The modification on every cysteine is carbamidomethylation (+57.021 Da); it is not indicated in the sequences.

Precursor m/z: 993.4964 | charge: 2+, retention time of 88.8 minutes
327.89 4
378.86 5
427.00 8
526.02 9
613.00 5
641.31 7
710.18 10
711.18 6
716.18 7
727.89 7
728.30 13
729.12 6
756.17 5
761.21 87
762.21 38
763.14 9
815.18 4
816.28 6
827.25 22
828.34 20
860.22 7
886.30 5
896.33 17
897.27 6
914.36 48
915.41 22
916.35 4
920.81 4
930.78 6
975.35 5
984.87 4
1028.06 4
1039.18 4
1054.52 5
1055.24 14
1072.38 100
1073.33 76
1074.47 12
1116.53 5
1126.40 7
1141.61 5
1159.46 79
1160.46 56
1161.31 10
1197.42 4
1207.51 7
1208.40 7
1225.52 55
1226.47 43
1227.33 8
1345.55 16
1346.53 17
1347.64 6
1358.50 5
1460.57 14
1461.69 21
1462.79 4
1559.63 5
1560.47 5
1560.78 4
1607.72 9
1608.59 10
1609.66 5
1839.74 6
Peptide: VVEVVDWSPDVPADVMTK
Confidence: very strong
Theoretical neutral mass: 1984.9816 Da; Precursor mass error: -1.7 ppm; Explained intensity: 75%; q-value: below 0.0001; From protein: BMP family ABC transporter substrate-binding protein (A4U53_15435, A0A179BXS3); Location: 292-309; Precursor neutral mass: 1984.978 Da; Residues the ladder does not order: V1-V4, P12-V15, M16-T17
Peaks accounted for: 761.21 = y7, 860.22 = y8 +V, 975.35 = y9 +D, 1072.38 = y10 +P, 1159.46 = y11 +S, 1345.55 = y12 +W, 1460.57 = y13 +D, 1559.63 = y14 +V, 641.31 = b6, 827.25 = b7 +W, 914.36 = b8 +S, 1126.40 = b10 +PD, 1225.52 = b11 +V, 1607.72 = b15, 1839.74 = b17 +MT, 1054.52 = y10-H2O, 896.33 = b8-H2O, 1207.51 = b11-H2O, 886.30 = a8, 1197.42 = a11, 762.21 = y7 isotope, 897.27 = b8-H2O isotope, 915.41 = b8 isotope, 1073.33 = y10 isotope, 1160.46 = y11 isotope, 1226.47 = b11 isotope, 1346.53 = y12 isotope, 1560.47 = y14 isotope, 1608.59 = b15 isotope

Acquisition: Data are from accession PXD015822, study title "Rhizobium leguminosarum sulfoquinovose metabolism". The sample was taken from Rhizobium cf. leguminosarum. Conditions of this sample: material: whole cell lysate; treatment: sulfoquinovose. Digested with trypsin. Fragmentation by CID; spectra measured on LTQ Orbitrap Elite. Low-resolution MS/MS; allow 0.5 m/z on fragment masses.